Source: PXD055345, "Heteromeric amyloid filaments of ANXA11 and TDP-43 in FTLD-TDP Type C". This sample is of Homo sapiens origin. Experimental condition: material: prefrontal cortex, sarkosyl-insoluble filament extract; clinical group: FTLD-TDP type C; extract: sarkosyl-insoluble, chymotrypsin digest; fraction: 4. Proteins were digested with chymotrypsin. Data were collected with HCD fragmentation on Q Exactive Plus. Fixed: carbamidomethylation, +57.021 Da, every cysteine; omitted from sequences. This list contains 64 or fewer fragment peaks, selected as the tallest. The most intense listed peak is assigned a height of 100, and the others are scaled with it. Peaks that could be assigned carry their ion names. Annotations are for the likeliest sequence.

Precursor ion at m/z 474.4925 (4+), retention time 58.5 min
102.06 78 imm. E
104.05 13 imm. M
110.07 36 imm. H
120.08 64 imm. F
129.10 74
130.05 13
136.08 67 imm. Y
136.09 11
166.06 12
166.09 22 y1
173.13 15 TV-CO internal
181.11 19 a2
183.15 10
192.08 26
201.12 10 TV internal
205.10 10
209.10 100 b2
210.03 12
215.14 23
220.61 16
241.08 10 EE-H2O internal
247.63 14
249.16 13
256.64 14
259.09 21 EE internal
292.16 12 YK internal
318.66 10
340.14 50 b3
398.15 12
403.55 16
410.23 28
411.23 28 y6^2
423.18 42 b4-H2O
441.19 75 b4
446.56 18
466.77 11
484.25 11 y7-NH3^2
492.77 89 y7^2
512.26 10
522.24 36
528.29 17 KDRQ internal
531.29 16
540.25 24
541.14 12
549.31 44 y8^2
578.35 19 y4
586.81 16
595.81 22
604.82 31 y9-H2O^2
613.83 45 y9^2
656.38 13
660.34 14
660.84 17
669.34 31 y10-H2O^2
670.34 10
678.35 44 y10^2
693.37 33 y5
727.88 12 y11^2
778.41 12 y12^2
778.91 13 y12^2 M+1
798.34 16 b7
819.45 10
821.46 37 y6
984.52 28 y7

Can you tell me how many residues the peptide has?
Length: 15 residues.

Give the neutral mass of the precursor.
Neutral mass = 4 × (m/z − 1.00728) = 1893.941 Da.

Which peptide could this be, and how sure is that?
#1 AHMTVEEIYKDRQKF, probability 99%

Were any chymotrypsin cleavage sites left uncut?
missed=1; after Y9.

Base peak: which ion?
Ion b2 is the peak at m/z 209.10: the first 2 residues (AH), charge 1+.